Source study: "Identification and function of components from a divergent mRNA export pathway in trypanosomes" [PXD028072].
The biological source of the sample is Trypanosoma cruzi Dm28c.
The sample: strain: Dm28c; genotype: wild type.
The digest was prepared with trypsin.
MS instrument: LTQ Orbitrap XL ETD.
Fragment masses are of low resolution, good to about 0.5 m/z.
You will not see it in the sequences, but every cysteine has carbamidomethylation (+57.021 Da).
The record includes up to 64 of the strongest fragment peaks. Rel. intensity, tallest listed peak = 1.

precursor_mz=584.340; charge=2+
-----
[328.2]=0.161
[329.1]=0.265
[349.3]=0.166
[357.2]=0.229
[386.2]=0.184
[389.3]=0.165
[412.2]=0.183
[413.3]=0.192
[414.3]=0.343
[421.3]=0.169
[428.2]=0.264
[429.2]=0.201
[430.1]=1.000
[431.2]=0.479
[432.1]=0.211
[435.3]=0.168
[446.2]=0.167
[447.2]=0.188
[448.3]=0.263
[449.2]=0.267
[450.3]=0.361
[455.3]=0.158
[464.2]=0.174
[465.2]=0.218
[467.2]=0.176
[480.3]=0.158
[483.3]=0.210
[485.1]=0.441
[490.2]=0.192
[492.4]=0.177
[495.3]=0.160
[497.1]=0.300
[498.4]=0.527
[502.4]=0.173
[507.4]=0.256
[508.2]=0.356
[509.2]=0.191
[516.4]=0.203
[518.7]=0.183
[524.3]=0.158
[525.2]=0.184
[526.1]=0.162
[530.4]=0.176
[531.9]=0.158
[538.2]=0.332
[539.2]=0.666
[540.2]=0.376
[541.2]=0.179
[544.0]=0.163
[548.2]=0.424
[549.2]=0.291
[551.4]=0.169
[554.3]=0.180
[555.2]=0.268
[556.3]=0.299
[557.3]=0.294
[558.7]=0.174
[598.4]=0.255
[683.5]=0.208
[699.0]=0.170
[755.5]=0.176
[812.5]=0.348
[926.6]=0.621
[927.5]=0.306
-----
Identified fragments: 598.4 (y(6)), 349.3 (y(7)^2+), 926.6 (y(10)), 357.2 (b(3)), 683.5 (b(7)), 329.1 (a(3)), 414.3 (y(4) or b(4)), 927.5 (y(10) 13C)
Peptide matches:
1. LQDGGVLAPAVK (prob. 0.90)
Mods: none
Elemental formula: C52H90N14O16
Bonds covered: 5 of 11
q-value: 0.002
From protein: Serine/threonine-protein kinase RIO1 (TCDM_02975, V5BUJ3)
Location: 240-251
Taxon: Trypanosoma cruzi
Measured neutral mass: 1166.665 Da